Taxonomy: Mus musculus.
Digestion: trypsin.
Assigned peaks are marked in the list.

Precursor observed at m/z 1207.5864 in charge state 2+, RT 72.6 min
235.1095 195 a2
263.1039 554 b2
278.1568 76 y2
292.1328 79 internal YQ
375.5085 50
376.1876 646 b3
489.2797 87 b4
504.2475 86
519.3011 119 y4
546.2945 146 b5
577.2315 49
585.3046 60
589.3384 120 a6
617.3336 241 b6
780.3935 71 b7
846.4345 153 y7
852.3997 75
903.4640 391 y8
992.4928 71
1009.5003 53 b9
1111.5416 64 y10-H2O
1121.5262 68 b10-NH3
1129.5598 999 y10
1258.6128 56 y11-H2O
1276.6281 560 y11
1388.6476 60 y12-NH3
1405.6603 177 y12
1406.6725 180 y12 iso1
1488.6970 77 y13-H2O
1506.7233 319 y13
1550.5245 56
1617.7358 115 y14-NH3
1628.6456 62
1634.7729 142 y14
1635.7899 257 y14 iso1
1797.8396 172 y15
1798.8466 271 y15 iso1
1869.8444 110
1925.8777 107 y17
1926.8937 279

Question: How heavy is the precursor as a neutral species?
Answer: Multiplying (m/z − 1.00728) by 2 gives a neutral mass of 2413.158 Da.

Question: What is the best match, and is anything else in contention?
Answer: DFLLGAYQTEFPEGPTEQLMK - 0.99

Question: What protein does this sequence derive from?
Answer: Bifunctional epoxide hydrolase 2 (Ephx2, P34914), residues 35 to 55.

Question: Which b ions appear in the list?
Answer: b2, b3, b4, b5, b6, b7 and b9.

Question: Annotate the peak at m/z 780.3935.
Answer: That's b7 at m/z 780.3935, in other words the first 7 residues (DFLLGAY), charge 1+.